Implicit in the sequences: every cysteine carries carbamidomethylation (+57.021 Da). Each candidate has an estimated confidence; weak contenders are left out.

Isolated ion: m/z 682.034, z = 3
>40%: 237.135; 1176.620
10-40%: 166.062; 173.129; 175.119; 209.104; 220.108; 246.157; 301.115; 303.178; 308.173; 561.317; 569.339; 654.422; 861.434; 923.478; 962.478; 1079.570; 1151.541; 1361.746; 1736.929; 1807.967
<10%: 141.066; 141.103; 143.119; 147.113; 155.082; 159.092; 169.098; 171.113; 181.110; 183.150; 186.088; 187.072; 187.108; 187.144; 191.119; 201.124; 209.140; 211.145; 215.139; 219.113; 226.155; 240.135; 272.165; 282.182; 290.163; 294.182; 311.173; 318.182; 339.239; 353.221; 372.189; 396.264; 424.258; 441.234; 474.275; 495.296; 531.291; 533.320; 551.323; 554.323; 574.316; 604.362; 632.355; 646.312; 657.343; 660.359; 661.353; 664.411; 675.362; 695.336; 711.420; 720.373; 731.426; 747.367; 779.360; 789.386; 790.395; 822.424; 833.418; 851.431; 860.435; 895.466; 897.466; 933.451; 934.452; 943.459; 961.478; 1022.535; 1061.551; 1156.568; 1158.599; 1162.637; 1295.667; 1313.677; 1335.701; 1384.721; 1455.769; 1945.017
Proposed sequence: VHAPALAAHPGVTFTGVWGR, confident, 99%
Calculated mass: 2043.0803 Da; Bonds covered: 13 of 19; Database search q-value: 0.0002; Source protein: 4-carboxy-2-hydroxymuconate-6-semialdehyde dehydrogenase (ligC, A0ABY3Z9C5); Organism: Streptomyces rimosus; Measured neutral mass: 2043.080 Da; Order taken from the database: P4-L6, G11-V12, G16-G19
Labelled peaks: int. AP-CO (141.103) | int. PG (155.082) | Imm-W (159.092) | int. AP (169.098) | int. VT-CO (173.129) | y1 (175.119) | int. HA-CO (181.110) | int. VT (201.124) | int. HA (209.104) | a2 (209.140) | b2 (237.135) | int. APA (240.135) | int. PAL (282.182) | b3-H2O (290.163) | b3 (308.173) | int. APAL (353.221) | int. PALAA (424.258) | b12++ (561.317) | y5 (574.316) | y12++ (657.343) | y6 (675.362) | b8 (731.426) | y7 (822.424) | y8 (923.478) | y10-H2O (1061.551) | y10 (1079.570) | y11-H2O (1158.599) | y11 (1176.620) | y12-H2O (1295.667) | y12 (1313.677) | y13 (1384.721) | y14 (1455.769) | y17 (1736.929) | y18 (1807.967) | y19 (1945.017)

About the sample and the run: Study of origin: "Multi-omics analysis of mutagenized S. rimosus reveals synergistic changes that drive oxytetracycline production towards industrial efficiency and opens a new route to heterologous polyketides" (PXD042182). The biological source of the sample is Streptomyces rimosus subsp. rimosus. The protein sample was treated with trypsin for digestion. Acquisition was done on Q Exactive HF. Charge deconvolution was applied to those fragments whose charge was readable.